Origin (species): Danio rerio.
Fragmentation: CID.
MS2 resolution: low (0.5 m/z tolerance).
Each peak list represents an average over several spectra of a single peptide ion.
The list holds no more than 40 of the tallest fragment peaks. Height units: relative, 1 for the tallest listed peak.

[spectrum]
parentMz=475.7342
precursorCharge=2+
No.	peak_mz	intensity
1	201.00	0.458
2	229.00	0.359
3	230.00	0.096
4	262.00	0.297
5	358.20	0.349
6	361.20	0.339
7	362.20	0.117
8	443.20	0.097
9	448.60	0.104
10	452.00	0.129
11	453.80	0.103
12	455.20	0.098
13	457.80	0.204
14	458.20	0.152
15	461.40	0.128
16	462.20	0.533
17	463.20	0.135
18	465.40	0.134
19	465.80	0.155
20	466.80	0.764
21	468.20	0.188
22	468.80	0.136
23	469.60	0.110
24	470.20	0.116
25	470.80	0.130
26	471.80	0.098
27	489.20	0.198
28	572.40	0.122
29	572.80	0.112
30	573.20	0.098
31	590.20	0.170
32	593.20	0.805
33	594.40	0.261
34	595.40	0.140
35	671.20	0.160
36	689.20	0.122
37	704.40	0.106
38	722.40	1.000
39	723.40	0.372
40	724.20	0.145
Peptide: DLEMTVSR
Match confidence: 99%
Lower-ranked matches: n/a
Mods: none; Intensity explained: 66%
Ions assigned: y6 at 722.40 | y5 at 593.20 | prec-18^2 at 466.80 | y4 at 462.20 | a2 at 201.00 | y6 M+1 at 723.40 | b2 at 229.00 | b3 at 358.20 | y3 at 361.20 | y2 at 262.00 | b4 at 489.20 | b5 at 590.20 | b6-18 at 671.20 | y4 M+1 at 463.20 | b6 at 689.20 | y3 M+1 at 362.20